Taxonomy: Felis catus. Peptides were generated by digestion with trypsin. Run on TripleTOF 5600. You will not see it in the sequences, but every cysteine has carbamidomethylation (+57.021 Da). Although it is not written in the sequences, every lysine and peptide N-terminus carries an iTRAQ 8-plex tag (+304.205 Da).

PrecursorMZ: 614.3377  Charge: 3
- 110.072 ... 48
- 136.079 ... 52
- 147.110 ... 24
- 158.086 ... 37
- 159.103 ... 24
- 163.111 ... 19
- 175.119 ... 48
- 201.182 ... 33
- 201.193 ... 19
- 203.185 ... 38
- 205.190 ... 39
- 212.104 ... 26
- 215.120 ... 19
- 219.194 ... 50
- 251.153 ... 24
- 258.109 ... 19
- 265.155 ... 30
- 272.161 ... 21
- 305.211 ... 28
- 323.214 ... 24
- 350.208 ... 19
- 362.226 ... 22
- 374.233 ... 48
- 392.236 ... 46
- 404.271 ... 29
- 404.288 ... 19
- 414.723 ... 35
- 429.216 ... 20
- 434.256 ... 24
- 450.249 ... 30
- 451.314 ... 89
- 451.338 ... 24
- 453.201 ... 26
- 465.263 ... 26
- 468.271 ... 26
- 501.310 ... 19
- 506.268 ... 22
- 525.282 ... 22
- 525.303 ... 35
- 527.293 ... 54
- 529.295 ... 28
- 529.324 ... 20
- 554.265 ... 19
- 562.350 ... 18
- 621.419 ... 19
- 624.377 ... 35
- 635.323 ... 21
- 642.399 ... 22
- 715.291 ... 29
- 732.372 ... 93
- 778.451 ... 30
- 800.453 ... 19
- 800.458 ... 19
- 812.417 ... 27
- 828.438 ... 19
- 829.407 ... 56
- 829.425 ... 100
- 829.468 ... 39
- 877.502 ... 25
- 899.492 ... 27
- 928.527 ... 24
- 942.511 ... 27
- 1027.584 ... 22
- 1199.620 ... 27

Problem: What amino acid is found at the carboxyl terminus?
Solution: R, arginine.

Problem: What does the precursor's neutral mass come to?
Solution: That works out to 1839.991 Da: (m/z − 1.00728) × 3.

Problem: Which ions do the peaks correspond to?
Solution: 175.119 = y1, 506.268 = y4, 635.323 = y5, 732.372 = y6, 829.425 = y7, 942.511 = y8, 1199.620 = y11, 529.295 = b2, 265.155 = b2^2, 642.399 = b3, 350.208 = b4^2, 414.723 = b5^2, 899.492 = b6, 450.249 = b6^2, 624.377 = b3-18, 501.310 = a2, 258.109 = int(GEA), 554.265 = int(PPEMV), 110.072 = imm(H), 305.211 = intact tag

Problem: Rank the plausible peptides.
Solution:
  SHLGEALPPEMVTR | 99%

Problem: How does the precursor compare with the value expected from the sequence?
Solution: The theoretical value, m/z 614.3346, yields a relative error of +5.0 ppm.

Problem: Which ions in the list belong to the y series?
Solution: y1, y4, y5, y6, y7, y8 and y11.

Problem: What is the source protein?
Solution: MTOR-associated protein MEAK7 (MEAK7, A0ABI7WN76), residues 52 to 65.